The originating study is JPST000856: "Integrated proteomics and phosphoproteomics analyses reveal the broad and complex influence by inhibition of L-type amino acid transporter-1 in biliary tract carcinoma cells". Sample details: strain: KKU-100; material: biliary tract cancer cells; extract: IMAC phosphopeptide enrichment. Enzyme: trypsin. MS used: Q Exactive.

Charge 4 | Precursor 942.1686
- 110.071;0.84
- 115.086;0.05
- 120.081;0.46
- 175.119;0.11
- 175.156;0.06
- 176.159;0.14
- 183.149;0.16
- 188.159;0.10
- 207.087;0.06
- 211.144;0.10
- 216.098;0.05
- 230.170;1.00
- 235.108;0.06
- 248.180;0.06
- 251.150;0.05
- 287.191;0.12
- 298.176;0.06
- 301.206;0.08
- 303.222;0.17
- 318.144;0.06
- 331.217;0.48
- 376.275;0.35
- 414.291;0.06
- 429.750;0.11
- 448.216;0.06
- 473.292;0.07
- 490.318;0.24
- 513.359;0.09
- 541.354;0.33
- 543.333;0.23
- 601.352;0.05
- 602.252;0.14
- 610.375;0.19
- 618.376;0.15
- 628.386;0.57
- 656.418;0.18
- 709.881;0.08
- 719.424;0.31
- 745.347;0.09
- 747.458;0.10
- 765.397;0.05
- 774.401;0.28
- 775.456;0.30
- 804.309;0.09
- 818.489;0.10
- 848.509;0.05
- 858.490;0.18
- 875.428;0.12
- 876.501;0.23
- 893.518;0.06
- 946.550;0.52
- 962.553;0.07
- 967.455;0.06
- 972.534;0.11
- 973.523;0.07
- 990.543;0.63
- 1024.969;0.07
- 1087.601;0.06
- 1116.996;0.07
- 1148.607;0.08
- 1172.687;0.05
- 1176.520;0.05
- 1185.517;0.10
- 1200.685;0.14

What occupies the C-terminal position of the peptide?
Lysine, K.

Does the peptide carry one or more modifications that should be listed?
The answer is yes: a TMT 6/10/11-plex tag on the N-terminus, phosphorylation on S11, phosphorylation on S14 and a TMT 6/10/11-plex tag on K29.

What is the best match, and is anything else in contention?
(tmt)-TPLSFTNPLHS(ph)DDS(ph)DSDERNSDGAVTQNK(tmt)
How sure: probable, 90%
Close rivals: (tmt)-TPLSFTNPLHS(ph)DDSDS(ph)DERNSDGAVTQNK(tmt) [unlikely, 5%]

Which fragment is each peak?
230.170 whole tag
110.071 immonium H
990.543 b7
628.386 b4
946.550 y7
331.217 b1
120.081 immonium F
376.275 y1
541.354 b3
719.424 y4
775.456 b5
774.401 y12²⁺
490.318 y2
876.501 b6
610.375 b4-H2O
858.490 b6-H2O
303.222 a1
183.149 int(PL-CO)
618.376 y3
1200.685 b9
875.428 y14²⁺
972.534 b7-H2O
818.489 y5
211.144 int(PL)
747.458 a5
513.359 a3
709.881 y11²⁺
1148.607 y9
1024.969 y17-H3PO4²⁺
973.523 b7-NH3
962.553 a7
473.292 y2-NH3
1087.601 b8
298.176 int(PLS)
967.455 y16-H3PO4²⁺
235.108 int(SF)
1172.687 a9
765.397 y12-H2O²⁺
601.352 y3-NH3
848.509 a6
216.098 int(TN)
251.150 int(LH)

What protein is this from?
Tyrosine-protein phosphatase non-receptor type 12 (PTPN12, Q05209), residues 593 to 621.

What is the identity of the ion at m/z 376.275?
The ion observed at m/z 376.275 is y1. It represents the last residue (K), charge 1+.

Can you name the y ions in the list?
y1, y2, y3, y4, y5, y7, y9, y11, y12 and y14.

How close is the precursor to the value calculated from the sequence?
Error -4.2 ppm vs. calculated m/z 942.1725.